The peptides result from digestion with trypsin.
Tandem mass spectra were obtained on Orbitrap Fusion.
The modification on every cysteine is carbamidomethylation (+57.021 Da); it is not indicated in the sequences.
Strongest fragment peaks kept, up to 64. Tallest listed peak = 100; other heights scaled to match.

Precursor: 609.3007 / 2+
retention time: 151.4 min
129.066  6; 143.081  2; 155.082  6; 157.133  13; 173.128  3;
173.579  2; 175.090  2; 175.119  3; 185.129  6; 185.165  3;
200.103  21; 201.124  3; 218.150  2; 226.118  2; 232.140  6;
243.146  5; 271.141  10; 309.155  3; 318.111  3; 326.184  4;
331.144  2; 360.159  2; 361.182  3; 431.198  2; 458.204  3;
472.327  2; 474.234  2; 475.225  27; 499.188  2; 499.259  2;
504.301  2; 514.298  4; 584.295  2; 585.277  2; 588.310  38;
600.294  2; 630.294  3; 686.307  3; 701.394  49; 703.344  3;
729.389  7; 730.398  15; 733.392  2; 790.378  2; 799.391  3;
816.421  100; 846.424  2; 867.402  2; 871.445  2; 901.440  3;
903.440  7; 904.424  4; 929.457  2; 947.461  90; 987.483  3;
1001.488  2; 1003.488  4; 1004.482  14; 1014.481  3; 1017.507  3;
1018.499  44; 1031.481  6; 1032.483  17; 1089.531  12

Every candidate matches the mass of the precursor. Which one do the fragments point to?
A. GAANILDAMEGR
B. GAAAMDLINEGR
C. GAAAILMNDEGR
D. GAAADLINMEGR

Answer: B (GAAAMDLINEGR).

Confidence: confident
Annotated peaks: 129.066 is b2, 143.081 is int AA, 175.119 is y1, 200.103 is b3, 232.140 is y2, 243.146 is a4, 271.141 is b4, 318.111 is int AMD, 360.159 is int MDL, 361.182 is y3, 431.198 is int AMDL, 458.204 is y4-NH3, 474.234 is y8 2+, 475.225 is y4, 588.310 is y5, 600.294 is parent-H2O 2+, 630.294 is b7, 701.394 is y6, 799.391 is y7-NH3, 816.421 is y7, 929.457 is y8-H2O, 947.461 is y8, 1018.499 is y9, 1089.531 is y10